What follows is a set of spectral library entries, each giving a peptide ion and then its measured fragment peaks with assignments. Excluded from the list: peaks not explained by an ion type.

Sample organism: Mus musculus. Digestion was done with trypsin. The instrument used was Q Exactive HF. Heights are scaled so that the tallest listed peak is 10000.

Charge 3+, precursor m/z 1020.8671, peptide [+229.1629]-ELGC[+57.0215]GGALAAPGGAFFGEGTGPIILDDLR
102.056 [469] Imm-E;
120.081 [2971] Imm-F;
155.082 [1169] int(PG);
158.093 [427] y1-NH3;
175.119 [2289] y1;
183.150 [800] int(PI-CO);
211.145 [532] int(PI);
212.103 [2959] int(PGG);
230.170 [1937] intact tag;
268.166 [436] int(GPI);
271.177 [471] y2-NH3;
283.141 [3721] int(APGG);
288.203 [7681] y2;
331.219 [497] a1;
344.146 [420] int(LDD);
359.213 [1571] b1;
403.231 [1912] y3;
430.209 [1277] int(PGGAF);
472.298 [1129] b2;
518.257 [684] y4;
529.319 [726] b3;
631.343 [1230] y5;
661.357 [520] a4;
689.351 [955] b4;
744.426 [843] y6;
746.373 [680] b5;
803.393 [4126] b6;
846.436 [2151] a7;
874.431 [10000] b7;
954.566 [1139] y8;
959.521 [686] a8;
987.515 [4199] b8;
1011.585 [1965] y9;
1030.561 [388] a9;
1058.553 [4956] b9;
1112.637 [489] y10;
1129.589 [3384] b10;
1169.655 [1729] y11;
1298.694 [363] y12;
1355.719 [1556] y13;
1502.787 [751] y14
Reliability: 99%

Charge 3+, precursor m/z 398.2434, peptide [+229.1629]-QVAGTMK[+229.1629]
101.072 [202] Imm-Q;
104.053 [1277] Imm-M;
141.066 [147] int(GT-H2O);
159.077 [279] int(GT);
230.170 [5474] intact tag;
324.191 [265] y4-H2O++;
330.234 [2312] a1;
358.229 [10000] b1;
376.276 [8159] y1;
429.303 [1497] a2;
457.297 [5273] b2;
500.340 [326] a3;
507.317 [2876] y2;
528.335 [2217] b3;
557.362 [154] a4;
585.357 [2289] b4;
608.366 [173] y3;
647.376 [755] y4-H2O;
658.409 [258] a5;
665.386 [622] y4;
668.394 [314] b5-H2O;
686.403 [193] b5;
718.414 [162] y5-H2O
Reliability: 99%

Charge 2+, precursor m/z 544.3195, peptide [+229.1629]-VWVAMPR
104.053 [1182] Imm-M;
112.087 [770] Imm-R-NH3;
158.093 [1149] y1-NH3;
159.092 [1647] Imm-W;
175.119 [2286] y1;
230.170 [10000] intact tag;
255.145 [4629] y2-NH3;
258.161 [1301] int(WV-CO);
272.172 [1927] y2;
286.156 [1682] int(WV);
301.244 [2025] a1;
329.239 [3103] b1;
357.192 [1945] int(WVA);
386.186 [695] y3-NH3;
474.250 [879] y4;
487.324 [423] a2;
515.318 [2864] b2;
573.318 [602] y5;
586.393 [633] a3;
614.390 [3574] b3;
657.428 [245] a4;
685.424 [3870] b4;
759.399 [1454] y6;
816.462 [237] b5
Reliability: 99%

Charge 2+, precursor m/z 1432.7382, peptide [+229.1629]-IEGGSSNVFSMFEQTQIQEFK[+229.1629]
101.072 [254] Imm-Q;
120.081 [699] Imm-F;
212.104 [287] int(QT-H2O);
230.114 [500] int(QT);
230.170 [10000] intact tag;
240.098 [231] int(EQ-H2O);
258.108 [309] int(EQ);
277.119 [377] int(FE);
315.260 [2318] a1;
343.255 [2491] b1;
376.276 [2961] y1;
405.177 [266] int(FEQ);
444.302 [681] a2;
472.297 [2512] b2;
523.345 [2825] y2;
529.319 [857] b3;
586.341 [960] b4;
634.376 [407] y3-H2O;
645.379 [714] a5;
652.388 [1636] y3;
673.373 [1086] b5;
732.410 [435] a6;
742.395 [383] b6-H2O;
760.405 [917] b6;
762.438 [369] y4-H2O;
763.420 [744] y4-NH3;
780.447 [1820] y4;
829.428 [233] y11++;
846.453 [781] a7;
856.437 [498] b7-H2O;
874.449 [4302] b7;
893.531 [1004] y5;
945.521 [1051] a8;
973.518 [1989] b8;
1004.565 [255] y6-NH3;
1021.590 [504] y6;
1092.593 [304] a9;
1120.586 [1039] b9;
1122.636 [508] y7;
1179.625 [223] a10;
1189.607 [593] b10-H2O;
1207.619 [865] b10;
1250.694 [265] y8;
1320.641 [281] b11-H2O;
1338.661 [383] b11;
1379.736 [253] y9;
1485.727 [212] b12
Reliability: 99%

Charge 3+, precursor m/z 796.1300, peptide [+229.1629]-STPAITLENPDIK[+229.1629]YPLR
102.055 [552] Imm-E;
136.076 [627] Imm-Y;
175.119 [1899] y1;
230.170 [10000] intact tag;
289.208 [697] a1;
317.202 [1499] b1;
385.257 [777] y3;
390.255 [1091] a2;
418.251 [2141] b2;
509.835 [1743] y6++;
558.346 [627] y7-H2O++;
586.340 [3459] b4;
615.876 [808] y8++;
671.427 [644] a5;
699.424 [1827] b5;
782.465 [868] b6-H2O;
800.473 [1450] b6;
1018.662 [1286] y6;
1230.745 [1124] y8;
1473.824 [590] y10
Reliability: 99%

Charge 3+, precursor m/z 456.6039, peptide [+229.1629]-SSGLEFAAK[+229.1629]
102.055 [1255] Imm-E;
115.087 [291] int(AA-CO);
120.081 [10000] Imm-F;
143.082 [145] int(AA);
191.118 [487] int(FA-CO);
219.113 [187] int(FA);
230.170 [3750] intact tag;
317.202 [558] b1;
376.242 [138] a2;
376.276 [4041] y1;
404.234 [804] b2;
430.286 [215] y2-NH3;
433.262 [521] a3;
443.246 [199] b3-H2O;
447.313 [4868] y2;
461.256 [4128] b3;
518.351 [2214] y3;
546.347 [2269] a4;
574.341 [2913] b4;
665.419 [527] y4;
675.388 [1633] a5;
703.383 [4346] b5;
822.455 [233] a6;
850.450 [233] b6
Reliability: 99%